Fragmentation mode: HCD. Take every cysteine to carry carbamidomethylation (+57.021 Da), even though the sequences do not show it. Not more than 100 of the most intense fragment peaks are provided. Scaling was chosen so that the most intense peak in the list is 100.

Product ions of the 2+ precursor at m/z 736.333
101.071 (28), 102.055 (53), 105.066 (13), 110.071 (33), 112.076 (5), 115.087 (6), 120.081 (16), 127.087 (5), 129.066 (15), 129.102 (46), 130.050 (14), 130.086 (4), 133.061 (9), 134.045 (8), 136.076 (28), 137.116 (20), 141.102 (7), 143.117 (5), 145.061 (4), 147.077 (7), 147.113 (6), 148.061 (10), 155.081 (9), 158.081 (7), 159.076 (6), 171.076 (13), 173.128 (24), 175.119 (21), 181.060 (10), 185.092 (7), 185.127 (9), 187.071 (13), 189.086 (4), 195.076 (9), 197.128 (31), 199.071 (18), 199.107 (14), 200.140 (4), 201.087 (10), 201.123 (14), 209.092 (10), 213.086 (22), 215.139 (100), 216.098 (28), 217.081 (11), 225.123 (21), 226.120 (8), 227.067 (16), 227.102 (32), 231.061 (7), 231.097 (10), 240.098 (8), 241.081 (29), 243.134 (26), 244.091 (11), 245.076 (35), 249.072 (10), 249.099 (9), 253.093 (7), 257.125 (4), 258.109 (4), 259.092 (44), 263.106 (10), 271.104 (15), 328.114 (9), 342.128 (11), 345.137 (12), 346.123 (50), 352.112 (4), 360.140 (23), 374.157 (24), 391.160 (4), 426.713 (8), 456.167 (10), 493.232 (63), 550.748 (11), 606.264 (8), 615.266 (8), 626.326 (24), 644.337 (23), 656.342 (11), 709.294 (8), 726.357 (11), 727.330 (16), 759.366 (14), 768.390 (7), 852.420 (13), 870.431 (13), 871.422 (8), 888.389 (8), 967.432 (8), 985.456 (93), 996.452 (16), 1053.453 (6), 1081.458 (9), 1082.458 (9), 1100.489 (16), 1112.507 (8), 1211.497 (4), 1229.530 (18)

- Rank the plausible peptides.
  EIEDPEDRKPED - 0.99

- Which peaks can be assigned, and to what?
  134.045: y1 +D, 360.140: y3 +PE, 644.337: y5 +RK, 759.366: y6 +D, 985.456: y8 +PE, 493.232: y8^2+, 1100.489: y9 +D, 550.748: y9^2+, 1229.530: y10 +E, 615.266: y10^2+, 243.134: b2 +EI, 1112.507: b9, 245.076: y2-18, 342.128: y3-18, 626.326: y5-18, 606.264: y10-18^2+, 225.123: b2-18, 102.055: a1, 215.139: a2, 727.330: p-18^2+